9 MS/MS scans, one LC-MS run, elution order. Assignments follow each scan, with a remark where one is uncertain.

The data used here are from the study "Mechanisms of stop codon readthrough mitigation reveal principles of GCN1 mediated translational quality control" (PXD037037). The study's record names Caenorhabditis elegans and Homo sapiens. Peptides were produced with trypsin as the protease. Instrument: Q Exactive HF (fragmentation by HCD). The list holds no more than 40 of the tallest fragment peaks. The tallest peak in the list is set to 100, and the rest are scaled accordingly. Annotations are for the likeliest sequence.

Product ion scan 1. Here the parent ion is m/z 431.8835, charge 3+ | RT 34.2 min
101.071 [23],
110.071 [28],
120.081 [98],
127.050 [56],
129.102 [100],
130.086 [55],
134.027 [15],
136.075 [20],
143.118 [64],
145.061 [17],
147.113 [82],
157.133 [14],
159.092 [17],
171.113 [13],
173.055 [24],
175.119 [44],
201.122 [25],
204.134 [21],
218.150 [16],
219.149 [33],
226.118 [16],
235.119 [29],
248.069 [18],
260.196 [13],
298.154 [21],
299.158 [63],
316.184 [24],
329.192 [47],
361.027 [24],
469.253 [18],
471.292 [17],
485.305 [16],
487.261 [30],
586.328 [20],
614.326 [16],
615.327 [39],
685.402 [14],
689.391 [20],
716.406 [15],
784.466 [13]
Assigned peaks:
175.12	y1 +R
329.19	y3 +PG
487.26	y5 +GT
586.33	y6 +V
685.40	y7 +V
784.47	y8 +V
469.25	y5-18
248.07	a2
110.07	Imm-H
Top hit: N(deam)C(cam)PHVVVGTPGR - very likely, 95%
Mods: deamidation on N1 and carbamidomethylation on C2 | Formula: C54H88N18O17S | Monoisotopic mass: 1292.6296 Da | Precursor mass error: -0.7 ppm | Share of listed intensity explained: 19% | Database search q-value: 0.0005 | Residues the ladder does not order: N1-H4, G8-T9, P10-G11

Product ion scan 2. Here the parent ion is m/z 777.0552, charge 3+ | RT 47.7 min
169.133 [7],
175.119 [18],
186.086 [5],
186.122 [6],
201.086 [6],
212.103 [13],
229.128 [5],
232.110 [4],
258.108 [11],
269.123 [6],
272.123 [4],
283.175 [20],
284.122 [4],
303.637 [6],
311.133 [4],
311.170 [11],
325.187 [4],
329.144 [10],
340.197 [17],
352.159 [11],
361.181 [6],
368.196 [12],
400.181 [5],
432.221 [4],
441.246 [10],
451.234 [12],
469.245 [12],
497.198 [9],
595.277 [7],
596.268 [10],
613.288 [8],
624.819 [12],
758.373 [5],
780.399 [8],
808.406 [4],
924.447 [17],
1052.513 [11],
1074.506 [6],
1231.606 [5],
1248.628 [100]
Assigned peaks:
175.12	y1 +R
361.18	y3 +AD
432.22	y4 +A
595.28	y5 +Y
780.40	y6 +K(cam)
924.45	y8 +GS
1052.51	y9 +Q
1248.63	y11 +PV
624.82	y11^2+
808.41	y16^2+
258.11	b3 +GAE
329.14	b4 +A
400.18	b5 +A
613.29	b7 +NV
1231.61	y11-17
311.13	b4-18
497.20	b6-17
596.27	b7-17
186.09	internal AN
201.09	internal AE
212.10	internal GPG
269.12	internal GPGG
272.12	internal AEA
311.17	internal PGGV
325.19	internal PVQ
Top hit: GAEAANVTGPGGVPVQGSK(cam)YAADR - likely, 75%

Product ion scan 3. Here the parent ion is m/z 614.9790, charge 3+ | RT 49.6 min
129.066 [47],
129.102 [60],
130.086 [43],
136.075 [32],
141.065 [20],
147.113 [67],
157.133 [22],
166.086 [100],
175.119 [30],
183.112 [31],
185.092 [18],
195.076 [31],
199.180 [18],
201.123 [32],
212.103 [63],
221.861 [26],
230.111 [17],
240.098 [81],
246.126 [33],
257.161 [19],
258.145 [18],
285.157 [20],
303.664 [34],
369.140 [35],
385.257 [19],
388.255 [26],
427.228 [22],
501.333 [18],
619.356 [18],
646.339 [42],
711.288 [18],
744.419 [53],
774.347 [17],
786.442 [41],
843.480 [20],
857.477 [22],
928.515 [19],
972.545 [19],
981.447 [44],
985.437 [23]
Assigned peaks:
147.11	y1 +K
646.34	y6
972.55	y9 +NLV
129.07	b2 +GA
774.35	b8
985.44	b10 +PN
129.10	y1-18
130.09	y1-17
166.09	y3-18^2+
Top hit: GASGTREDPNLVPSISN(deam)K - likely, 80%

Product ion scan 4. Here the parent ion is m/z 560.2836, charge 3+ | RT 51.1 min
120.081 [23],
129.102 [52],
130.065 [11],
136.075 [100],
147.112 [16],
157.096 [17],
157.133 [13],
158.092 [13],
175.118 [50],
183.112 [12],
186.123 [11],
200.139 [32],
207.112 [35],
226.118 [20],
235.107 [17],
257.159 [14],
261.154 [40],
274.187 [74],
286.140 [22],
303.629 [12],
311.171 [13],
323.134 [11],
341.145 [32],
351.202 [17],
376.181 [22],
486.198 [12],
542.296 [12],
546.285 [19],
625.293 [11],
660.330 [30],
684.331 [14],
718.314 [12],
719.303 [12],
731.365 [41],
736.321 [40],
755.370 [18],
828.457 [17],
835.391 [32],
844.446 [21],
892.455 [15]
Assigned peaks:
147.11	y1 +K
261.15	y2 +N
376.18	y3 +D
546.29	y5 +GL
660.33	y6 +N
731.37	y7 +A
844.45	y8 +L
736.32	b6
835.39	b7 +V
129.10	y1-18
341.15	b3-17
718.31	b6-18
286.14	internal GLD
136.08	Imm-Y
Top hit: DGK(cam)YSQVLANGLDNK - toss-up, 60%; else (cam)-DGKYSQVLANGLDNK - long shot, 10%

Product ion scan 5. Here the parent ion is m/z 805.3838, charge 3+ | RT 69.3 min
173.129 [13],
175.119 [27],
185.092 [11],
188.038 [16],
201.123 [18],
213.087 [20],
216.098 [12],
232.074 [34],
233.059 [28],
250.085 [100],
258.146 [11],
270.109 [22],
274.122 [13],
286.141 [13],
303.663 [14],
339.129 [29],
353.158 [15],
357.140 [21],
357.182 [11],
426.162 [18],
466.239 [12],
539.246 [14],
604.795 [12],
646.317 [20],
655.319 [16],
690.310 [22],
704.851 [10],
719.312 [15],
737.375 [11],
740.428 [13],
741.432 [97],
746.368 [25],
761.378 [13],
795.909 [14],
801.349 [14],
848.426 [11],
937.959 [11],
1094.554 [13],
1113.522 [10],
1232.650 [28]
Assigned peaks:
250.09	y2 +C(cam)A
719.31	y7
216.10	b2 +TN
353.16	b3 +H
466.24	b4 +I
761.38	b7 +GHT
1094.55	b10 +GYL
604.80	b11^2+ +N
655.32	b12^2+ +T
704.85	b13^2+ +V
848.43	b16^2+ +TVS
232.07	y2-18
646.32	b12-18^2+
746.37	b14-18^2+
795.91	b15-18^2+
258.15	internal GSL
270.11	internal PDG
357.14	internal SPDG
Top hit: TNHIGHTGYLNTVTVSPDGSLC(cam)A - very likely, 90%
Mods: carbamidomethylation on C22 | Formula: C102H160N30O36S | Monoisotopic mass: 2413.1332 Da | Precursor mass error: -1.5 ppm | Share of listed intensity explained: 45% | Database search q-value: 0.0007 | Residues the ladder does not order: T1-N2, G5-T7, G8-L10, T14-S16, P17-L21, C22-A23

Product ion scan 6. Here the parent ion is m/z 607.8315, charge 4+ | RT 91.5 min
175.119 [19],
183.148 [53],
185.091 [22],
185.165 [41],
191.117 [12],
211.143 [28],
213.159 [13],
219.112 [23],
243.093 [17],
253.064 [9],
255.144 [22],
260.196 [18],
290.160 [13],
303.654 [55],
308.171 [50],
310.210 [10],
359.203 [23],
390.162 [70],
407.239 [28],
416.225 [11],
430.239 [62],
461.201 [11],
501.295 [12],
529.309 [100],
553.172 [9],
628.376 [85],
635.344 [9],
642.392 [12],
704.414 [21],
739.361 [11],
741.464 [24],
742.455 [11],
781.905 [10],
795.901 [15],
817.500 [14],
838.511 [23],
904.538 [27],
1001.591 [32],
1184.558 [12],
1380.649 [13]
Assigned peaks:
175.12	y1 +R
359.20	y3 +SP
430.24	y4 +A
529.31	y5 +V
628.38	y6 +V
741.46	y7 +I
838.51	y8 +P
308.17	b3 +GLH
407.24	b4 +V
635.34	b6 +VE
1380.65	b12
739.36	b13^2+ +P
795.90	b14^2+ +L
255.14	y2-17
290.16	b3-18
183.15	internal PL-28
185.09	internal SP
185.17	internal IV-28
211.14	internal PL
213.16	internal IV
310.21	internal PIV
Top hit: GLHVVEIR(cit)EEC(cam)GPLPIVVASPR - long shot, 30%; else GLHVVEIREEC(cam)GPLPIVVASPR selected as M+1 - long shot, 10%

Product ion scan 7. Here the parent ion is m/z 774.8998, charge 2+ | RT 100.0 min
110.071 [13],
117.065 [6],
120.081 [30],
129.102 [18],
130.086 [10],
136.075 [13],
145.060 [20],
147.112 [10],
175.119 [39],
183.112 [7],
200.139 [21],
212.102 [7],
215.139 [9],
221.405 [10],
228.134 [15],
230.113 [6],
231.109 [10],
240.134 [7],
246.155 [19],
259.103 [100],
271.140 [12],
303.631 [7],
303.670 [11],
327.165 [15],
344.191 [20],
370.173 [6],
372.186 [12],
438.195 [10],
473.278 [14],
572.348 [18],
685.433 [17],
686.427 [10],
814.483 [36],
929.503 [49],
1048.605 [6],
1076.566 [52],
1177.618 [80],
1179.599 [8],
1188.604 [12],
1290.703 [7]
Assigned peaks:
175.12	y1 +R
246.16	y2 +A
473.28	y4 +NI
572.35	y5 +V
685.43	y6 +I
814.48	y7 +E
929.50	y8 +D
1076.57	y9 +F
1177.62	y10 +T
1290.70	y11 +I
145.06	b2 +SG
259.10	b3 +N
372.19	b4 +I
117.07	a2
231.11	a3
344.19	a4
200.14	internal NI-28
215.14	internal IT
228.13	internal NI
120.08	Imm-F
Top hit: SGNITFDEIVNIAR - near certain, 99%
Mods: none | Formula: C67H109N19O23 | Monoisotopic mass: 1547.7944 Da | Precursor mass error: -6.0 ppm | Share of listed intensity explained: 74% | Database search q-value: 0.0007 | Residues the ladder does not order: S1-G2, N11-I12

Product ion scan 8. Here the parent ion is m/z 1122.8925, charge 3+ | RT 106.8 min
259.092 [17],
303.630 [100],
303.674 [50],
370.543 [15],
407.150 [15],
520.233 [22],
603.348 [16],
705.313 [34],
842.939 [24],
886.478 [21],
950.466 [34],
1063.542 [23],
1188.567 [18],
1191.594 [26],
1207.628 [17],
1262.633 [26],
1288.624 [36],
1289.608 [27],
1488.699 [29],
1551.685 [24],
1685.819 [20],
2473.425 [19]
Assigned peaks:
950.47	y8
1063.54	y9 +L
1191.59	y10 +Q
1262.63	y11 +A
259.09	b2 +EE
Top hit: EEFISTLQAQLSQTQAEQAAQLSSM(ox)QQVVR selected as M+1 - toss-up, 55%

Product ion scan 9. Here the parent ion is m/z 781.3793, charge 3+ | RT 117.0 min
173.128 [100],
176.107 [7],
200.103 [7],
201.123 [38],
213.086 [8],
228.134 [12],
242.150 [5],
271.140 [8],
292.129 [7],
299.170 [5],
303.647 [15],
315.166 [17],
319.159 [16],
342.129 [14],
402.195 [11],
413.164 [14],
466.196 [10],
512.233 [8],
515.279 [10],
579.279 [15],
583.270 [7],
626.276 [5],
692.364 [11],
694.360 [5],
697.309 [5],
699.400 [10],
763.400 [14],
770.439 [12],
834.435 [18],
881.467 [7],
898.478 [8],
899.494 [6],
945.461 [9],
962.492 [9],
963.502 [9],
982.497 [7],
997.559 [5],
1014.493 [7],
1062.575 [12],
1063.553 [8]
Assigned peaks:
319.16	y3 +GDK
466.20	y4 +M(ox)
579.28	y5 +L
692.36	y6 +I
763.40	y7 +A
834.44	y8 +A
962.49	y9 +Q
1014.49	y20^2+
201.12	b2 +SI
315.17	b3 +N
402.20	y4-64
515.28	y5-64
699.40	y7-64
770.44	y8-64
945.46	y9-17
997.56	y10-64
173.13	a2
200.10	internal QA
228.13	internal IN
242.15	internal AVA
271.14	internal QAA
292.13	internal AYG
299.17	internal AVQ
963.50	y9 iso1
Top hit: SINPDEAVAYGAAVQAAILM(ox)GDK and a sodium ion in place of a proton (+21.982 Da), position not fixed by the fragments - toss-up, 40%